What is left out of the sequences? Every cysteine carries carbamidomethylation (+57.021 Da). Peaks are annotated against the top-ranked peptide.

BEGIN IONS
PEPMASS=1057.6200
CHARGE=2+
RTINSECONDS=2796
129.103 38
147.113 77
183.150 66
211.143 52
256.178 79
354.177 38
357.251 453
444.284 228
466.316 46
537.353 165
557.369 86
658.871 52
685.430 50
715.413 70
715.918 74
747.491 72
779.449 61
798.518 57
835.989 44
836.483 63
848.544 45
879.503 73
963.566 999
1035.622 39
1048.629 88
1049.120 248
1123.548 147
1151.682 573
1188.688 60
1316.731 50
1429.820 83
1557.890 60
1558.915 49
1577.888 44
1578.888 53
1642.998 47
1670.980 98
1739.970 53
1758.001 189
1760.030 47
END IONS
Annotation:
y1 +K 147.113
y3 +PL 357.251
y4 +S 444.284
y5 +L 557.369
y6 +Q 685.430
y7 +L 798.518
y10 +PQQ 1151.682
y14 1577.888
b2 +RV 256.178
b4 +PL 466.316
b5 +A 537.353
b7 +PI 747.491
b8 +T 848.544
b9 +D 963.566
b11 +PQ 1188.688
b12 +Q 1316.731
b12²⁺ 658.871
b13 +L 1429.820
b13²⁺ 715.413
b14 +Q 1557.890
b14²⁺ 779.449
b15 +L 1670.980
b15²⁺ 835.989
b16 +S 1758.001
b16²⁺ 879.503
y1-H2O 129.103
b16-H2O 1739.970
precursor-H2O²⁺ 1048.629
precursor-NH3²⁺ 1049.120
internal PL-CO 183.150
internal PL 211.143
internal PQQ 354.177
b13²⁺+i 715.918
y14+i 1578.888
Peptide matches: {"RVPLAPITDPQQLQLSPLK": 0.99}
Formula: C96H164N26O27; Monoisotopic mass: 2113.2259 Da; Backbone bonds with an ion: 13 of 18; Source protein: Ribonucleoside-diphosphate reductase subunit M2 (RRM2, P31350); Location: 5-23; Precursor neutral mass: 2113.225 Da

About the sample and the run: The biological source of the sample is Homo sapiens. For these spectra the fragmentation method was HCD.